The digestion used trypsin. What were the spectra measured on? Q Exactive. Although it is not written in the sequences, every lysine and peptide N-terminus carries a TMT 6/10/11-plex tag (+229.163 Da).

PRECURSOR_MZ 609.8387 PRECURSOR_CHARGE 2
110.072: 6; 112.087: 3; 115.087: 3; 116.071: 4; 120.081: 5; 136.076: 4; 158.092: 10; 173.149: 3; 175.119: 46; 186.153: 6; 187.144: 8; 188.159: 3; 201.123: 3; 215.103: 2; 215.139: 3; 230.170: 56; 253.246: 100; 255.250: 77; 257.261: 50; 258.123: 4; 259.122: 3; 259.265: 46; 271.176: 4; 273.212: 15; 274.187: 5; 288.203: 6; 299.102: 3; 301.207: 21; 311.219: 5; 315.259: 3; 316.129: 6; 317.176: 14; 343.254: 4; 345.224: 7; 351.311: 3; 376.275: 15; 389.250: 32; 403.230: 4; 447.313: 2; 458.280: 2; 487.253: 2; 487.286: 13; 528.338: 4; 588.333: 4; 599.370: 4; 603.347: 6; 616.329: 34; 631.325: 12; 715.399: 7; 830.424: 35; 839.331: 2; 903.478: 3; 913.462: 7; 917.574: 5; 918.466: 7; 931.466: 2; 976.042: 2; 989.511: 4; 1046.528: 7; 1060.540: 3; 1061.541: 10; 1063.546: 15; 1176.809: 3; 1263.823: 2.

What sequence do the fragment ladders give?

A precursor at m/z 609.8387 with charge 2+ means a neutral mass of 1217.663 Da.

y ions read from the C-terminal end; the starting point is water plus a proton (19.018):
y1 175.119: +156.101 = R
y2 288.203: +113.084 = L/I
y3 389.250: +101.047 = T
y5 603.347: +214.097 = a gap that could be D + V
y7 918.466: +315.119 = a gap that could be E + W
Step from the last y ion to MH+: 300.20 = A with the terminal +229.16

b ladder (N-terminus first), start = proton (1.007):
b1 301.207: +300.200 = A with the terminal +229.16
b2 487.286: +186.079 = W
b3 616.329: +129.043 = E
b4 715.399: +99.070 = V
b5 830.424: +115.025 = D
b6 931.466: +101.042 = T
The gap from the last b ion to the whole peptide (MH+, less water) is 269.19, which corresponds to a gap that could be L/I + R

Assigned peptide AWEVDTLR, theoretical mass 1217.661 Da. The steps do not tell L from I, so the letters chosen there are not shown by the ladders.

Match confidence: very high
Assigned peaks:
imm R-NH3	112.087
y1-NH3	158.092
y1	175.119
cleaved tag	230.170
y2-NH3	271.176
a1	273.212
y2	288.203
b1	301.207
y3	389.250
y4-NH3	487.253
b2	487.286
a3	588.333
y5	603.347
b3	616.329
b4	715.399
b5	830.424
a6	903.478
b6-H2O	913.462
y7	918.466
b6	931.466